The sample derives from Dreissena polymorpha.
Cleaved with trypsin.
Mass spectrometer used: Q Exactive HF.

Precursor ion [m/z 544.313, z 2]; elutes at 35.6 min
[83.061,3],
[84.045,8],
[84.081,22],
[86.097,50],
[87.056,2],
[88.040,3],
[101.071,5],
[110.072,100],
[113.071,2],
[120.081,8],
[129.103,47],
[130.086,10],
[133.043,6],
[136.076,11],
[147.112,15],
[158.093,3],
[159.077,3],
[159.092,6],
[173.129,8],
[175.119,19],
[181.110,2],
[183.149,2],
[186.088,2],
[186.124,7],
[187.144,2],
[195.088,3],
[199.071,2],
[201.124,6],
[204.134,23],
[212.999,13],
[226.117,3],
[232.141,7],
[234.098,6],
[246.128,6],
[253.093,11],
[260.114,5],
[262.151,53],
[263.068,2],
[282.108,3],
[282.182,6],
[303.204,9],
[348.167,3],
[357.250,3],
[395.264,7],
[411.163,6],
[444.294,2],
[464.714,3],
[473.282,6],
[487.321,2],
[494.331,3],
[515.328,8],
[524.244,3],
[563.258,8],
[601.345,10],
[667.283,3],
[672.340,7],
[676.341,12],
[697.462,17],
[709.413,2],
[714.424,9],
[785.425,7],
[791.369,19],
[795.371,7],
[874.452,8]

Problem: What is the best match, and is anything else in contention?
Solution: M(+15.99)DKPLALVGK [secure, 99%]

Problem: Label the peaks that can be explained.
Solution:
  86.10 immonium L/I
  129.10 y1-H2O
  204.13 y2
  84.08 immonium K-NH3
  697.46 y7
  147.11 y1
  130.09 y1-NH3
  303.20 y3
  186.12 y2-H2O
  672.34 b6
  785.43 b7
  395.26 PLAL internal
  282.18 PLA internal
  88.04 immonium D
  494.33 PLALV internal
  199.07 b2-CH4SO
  487.32 y5
  263.07 b2

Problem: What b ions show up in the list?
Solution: b2, b6 and b7.